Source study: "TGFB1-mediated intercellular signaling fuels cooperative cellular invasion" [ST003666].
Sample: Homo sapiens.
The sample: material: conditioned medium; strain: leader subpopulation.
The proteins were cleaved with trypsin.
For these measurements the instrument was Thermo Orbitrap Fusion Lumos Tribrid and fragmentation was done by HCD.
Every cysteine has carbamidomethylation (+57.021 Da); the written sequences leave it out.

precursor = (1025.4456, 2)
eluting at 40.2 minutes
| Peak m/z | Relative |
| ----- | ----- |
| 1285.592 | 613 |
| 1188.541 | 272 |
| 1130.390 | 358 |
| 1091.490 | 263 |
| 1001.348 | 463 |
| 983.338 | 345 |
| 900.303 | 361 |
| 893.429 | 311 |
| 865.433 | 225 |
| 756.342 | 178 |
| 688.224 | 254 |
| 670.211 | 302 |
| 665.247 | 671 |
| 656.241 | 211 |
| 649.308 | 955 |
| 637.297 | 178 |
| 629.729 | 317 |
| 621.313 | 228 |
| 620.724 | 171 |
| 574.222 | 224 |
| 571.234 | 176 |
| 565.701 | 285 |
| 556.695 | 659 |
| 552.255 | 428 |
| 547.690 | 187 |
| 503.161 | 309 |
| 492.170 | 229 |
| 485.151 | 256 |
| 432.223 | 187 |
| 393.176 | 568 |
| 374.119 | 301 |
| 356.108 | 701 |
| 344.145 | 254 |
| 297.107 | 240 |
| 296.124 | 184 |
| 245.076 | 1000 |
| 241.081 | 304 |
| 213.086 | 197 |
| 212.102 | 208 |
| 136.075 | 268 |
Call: EEDEVYPPGPYHPFPNY 0.99
Molecular formula: C97H124N20O30 | Theoretical neutral mass: 2048.8792 Da | Error: -1.3 ppm | Backbone bonds with an ion: 8 of 16 | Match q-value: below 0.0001 | Observed mass: 2048.877 Da | Specificity: one end was not made by the enzyme | Order not shown by the fragments: E1-D3, V5-Y6, G9-H12, P13-F14, N16-Y17
Ion assignments: 649.308 (PPGPYH internal), 356.108 (b3-H2O+), 1285.592 (y11+), 393.176 (y3+), 552.255 (PGPYH internal), 503.161 (b4+), 241.081 (b2-H2O+), 374.119 (b3+), 1188.541 (y10+), 136.075 (immonium Y), 1091.490 (y9+), 485.151 (b4-H2O+), 344.145 (DEV internal), 296.124 (y2+), 637.297 (y5+)